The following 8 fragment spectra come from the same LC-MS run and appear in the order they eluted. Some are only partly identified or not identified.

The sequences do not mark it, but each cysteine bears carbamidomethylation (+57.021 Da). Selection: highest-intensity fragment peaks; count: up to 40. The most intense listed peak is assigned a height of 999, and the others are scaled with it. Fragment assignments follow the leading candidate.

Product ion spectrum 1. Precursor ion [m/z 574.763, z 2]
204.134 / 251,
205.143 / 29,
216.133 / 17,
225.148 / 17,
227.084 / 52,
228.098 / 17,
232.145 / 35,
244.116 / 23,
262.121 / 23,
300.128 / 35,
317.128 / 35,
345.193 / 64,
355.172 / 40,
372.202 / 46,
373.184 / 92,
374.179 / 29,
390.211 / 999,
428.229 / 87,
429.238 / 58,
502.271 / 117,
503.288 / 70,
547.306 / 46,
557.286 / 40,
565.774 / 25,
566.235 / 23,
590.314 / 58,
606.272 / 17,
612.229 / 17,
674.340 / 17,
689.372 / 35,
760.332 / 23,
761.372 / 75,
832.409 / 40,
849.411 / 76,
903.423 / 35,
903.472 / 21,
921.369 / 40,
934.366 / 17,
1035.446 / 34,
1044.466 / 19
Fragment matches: y4 at 502.271, y6 +GD at 674.340, y7 +S at 761.372, y8 +A at 832.409, y9 +A at 903.423, b3 +MNA at 317.128
Possible sequences: {"MNAASGDPMVR": "85%"}
Precursor neutral mass: 1147.511 Da

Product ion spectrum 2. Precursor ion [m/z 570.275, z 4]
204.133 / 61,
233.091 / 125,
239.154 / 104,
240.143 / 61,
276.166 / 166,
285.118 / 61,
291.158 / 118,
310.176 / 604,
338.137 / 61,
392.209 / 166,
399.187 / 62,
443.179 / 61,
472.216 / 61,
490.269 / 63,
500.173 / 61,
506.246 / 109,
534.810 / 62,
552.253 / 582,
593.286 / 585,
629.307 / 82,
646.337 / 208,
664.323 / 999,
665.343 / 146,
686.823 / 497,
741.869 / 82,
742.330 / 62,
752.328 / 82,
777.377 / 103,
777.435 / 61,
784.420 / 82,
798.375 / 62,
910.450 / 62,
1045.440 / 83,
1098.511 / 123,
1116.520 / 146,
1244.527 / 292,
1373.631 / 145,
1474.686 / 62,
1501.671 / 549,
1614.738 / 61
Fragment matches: y2 +GK at 204.133, y4 +TS at 392.209, y5 +N at 506.246, y6 +S at 593.286, y7 +A at 664.323, b11²⁺ at 629.307, b12²⁺ +D at 686.823, b13 +E at 1501.671, b14 +L at 1614.738, b2-H2O at 239.154, b8-H2O at 910.450, b13-H2O²⁺ at 742.330, AERD internal at 472.216
Possible sequences: {"KQAEAERDELSDELASNTSGK": "90%"}
Precursor neutral mass: 2277.071 Da

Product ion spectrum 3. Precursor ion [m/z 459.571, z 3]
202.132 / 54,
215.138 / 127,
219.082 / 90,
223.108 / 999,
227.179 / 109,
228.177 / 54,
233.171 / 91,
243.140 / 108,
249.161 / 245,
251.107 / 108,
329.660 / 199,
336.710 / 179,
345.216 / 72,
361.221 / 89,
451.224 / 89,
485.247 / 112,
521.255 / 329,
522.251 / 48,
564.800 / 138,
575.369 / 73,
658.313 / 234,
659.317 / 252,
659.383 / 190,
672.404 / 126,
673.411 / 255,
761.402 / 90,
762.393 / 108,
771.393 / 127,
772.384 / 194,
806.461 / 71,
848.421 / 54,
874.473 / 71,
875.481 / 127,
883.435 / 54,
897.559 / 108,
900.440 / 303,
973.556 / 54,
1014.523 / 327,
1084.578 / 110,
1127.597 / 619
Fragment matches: y3 +VSR at 361.221, y4 +C at 521.255, y5 +H at 658.313, y5²⁺ at 329.660, y6 +I at 771.393, y7 +E at 900.440, b2 +SY at 251.107, a2 at 223.108
Possible sequences: {"SYLIEIHCVSR": "99%"}
Precursor neutral mass: 1375.691 Da

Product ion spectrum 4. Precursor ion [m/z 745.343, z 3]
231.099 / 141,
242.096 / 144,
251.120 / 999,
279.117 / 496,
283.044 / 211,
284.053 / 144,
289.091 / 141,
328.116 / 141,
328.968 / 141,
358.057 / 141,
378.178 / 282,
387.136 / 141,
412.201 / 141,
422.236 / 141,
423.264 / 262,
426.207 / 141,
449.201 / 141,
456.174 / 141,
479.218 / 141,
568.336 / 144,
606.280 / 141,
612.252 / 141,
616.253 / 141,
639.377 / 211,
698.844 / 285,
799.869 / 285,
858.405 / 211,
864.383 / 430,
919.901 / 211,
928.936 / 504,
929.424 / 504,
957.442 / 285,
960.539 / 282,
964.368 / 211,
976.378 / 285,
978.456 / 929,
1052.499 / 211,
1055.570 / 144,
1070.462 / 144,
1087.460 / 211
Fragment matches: y3 +YIK at 423.264, y12²⁺ at 698.844, y14²⁺ +SD at 799.869, y15²⁺ +E at 864.383, y16²⁺ +E at 928.936, y17²⁺ +V at 978.456, b2 +MF at 279.117, b3 +V at 378.178, y16-H2O²⁺ at 919.901, b10-H2O²⁺ at 612.252, a2 at 251.120
Possible sequences: {"MFVEESDSCRPASDSLYIK": "90%"}
Precursor neutral mass: 2233.007 Da

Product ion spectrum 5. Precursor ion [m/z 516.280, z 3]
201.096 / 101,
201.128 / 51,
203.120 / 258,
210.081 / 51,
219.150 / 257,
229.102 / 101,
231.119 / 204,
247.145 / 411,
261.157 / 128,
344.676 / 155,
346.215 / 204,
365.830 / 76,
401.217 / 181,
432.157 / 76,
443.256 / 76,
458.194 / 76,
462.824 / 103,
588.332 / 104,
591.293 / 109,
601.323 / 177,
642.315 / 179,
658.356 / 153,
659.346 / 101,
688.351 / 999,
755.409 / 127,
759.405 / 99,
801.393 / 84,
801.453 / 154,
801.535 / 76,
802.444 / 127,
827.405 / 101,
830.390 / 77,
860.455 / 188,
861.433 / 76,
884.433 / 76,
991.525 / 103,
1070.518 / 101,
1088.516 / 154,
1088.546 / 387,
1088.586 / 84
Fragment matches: y6 at 658.356, y7 +T at 759.405, y8 +T at 860.455, y10 +PM at 1088.546, y11²⁺ +I at 601.323, y11³⁺ at 401.217, b2 +VF at 247.145, b3 +V at 346.215, a2 at 219.150
Possible sequences: {"VFVIPMTTSTSHVK": "90%"}
Precursor neutral mass: 1545.818 Da

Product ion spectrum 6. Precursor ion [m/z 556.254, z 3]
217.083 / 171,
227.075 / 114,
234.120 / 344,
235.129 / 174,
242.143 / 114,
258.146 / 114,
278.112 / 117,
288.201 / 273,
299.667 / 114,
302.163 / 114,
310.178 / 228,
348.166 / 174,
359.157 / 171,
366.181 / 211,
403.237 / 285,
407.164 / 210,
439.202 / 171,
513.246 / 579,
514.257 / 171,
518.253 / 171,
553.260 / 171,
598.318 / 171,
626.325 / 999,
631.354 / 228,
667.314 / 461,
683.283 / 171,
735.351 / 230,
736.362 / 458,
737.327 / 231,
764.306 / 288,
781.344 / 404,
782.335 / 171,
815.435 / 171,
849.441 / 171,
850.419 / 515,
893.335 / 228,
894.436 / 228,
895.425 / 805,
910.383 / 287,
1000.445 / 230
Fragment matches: y2 +YK at 310.178, y4 +NE at 553.260, y5 +N at 667.314, y6 +N at 781.344, y7 +E at 910.383, b3 +DLH at 366.181, b4 +F at 513.246, b5 +L at 626.325, b8 +MEN at 1000.445, y6-NH3 at 764.306, b3-H2O at 348.166
Possible sequences: {"DLHFLMENNNEYK": "99%"}
Precursor neutral mass: 1665.740 Da

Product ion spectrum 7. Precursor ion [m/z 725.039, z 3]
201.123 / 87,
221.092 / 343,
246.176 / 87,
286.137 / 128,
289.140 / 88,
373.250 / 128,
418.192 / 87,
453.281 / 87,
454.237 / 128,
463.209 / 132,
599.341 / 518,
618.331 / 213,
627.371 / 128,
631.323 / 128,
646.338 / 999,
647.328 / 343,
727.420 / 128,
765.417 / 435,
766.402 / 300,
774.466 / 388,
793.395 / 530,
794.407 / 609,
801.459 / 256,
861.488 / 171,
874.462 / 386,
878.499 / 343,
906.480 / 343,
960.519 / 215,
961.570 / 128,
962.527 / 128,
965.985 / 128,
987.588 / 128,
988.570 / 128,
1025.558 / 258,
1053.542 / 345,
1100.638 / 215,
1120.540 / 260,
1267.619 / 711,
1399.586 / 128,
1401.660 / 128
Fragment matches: y2 +VK at 246.176, y6 at 774.466, y8 +AD at 960.519, y9 +C at 1120.540, y10 +F at 1267.619, b6 at 646.338, b7 +F at 793.395, b8 +I at 906.480, b9 +F at 1053.542, y4-H2O at 453.281, a6 at 618.331, a9 at 1025.558
Possible sequences: {"RPSSAFFIFCADFRPQVK": "90%"}
Precursor neutral mass: 2172.095 Da

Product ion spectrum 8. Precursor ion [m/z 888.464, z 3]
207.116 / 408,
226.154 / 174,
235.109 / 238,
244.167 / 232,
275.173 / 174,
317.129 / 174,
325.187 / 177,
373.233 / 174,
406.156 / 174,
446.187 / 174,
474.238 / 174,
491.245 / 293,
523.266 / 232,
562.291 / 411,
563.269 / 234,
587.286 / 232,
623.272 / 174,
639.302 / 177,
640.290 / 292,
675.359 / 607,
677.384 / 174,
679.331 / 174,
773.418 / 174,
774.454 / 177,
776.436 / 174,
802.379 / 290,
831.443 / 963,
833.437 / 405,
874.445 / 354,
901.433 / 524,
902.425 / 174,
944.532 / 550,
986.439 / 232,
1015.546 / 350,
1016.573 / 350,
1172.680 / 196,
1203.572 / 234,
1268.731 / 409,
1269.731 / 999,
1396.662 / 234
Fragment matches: y4 at 491.245, y6 +IA at 675.359, y8 +GV at 831.443, y9 +L at 944.532, y13 at 1268.731, b2 +SF at 235.109, a2 at 207.116, CGV internal at 317.129, PGVA internal at 325.187
Possible sequences: {"SFIPGQGNNAYVFPGVALGVIACGVR": "60%"}
Precursor neutral mass: 2662.370 Da

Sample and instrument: Species: Oncorhynchus mykiss. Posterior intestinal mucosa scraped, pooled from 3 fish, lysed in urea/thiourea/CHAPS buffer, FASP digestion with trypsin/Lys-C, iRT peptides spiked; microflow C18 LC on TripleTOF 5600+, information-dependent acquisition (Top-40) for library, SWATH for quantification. Conditions of this sample: material: posterior intestinal mucosa; treatment: mock exposure (sterile tryptic soya broth); time: 3 days post exposure; extract: FASP tryptic digest. Digest: trypsin. Spectra were acquired on TripleTOF 5600.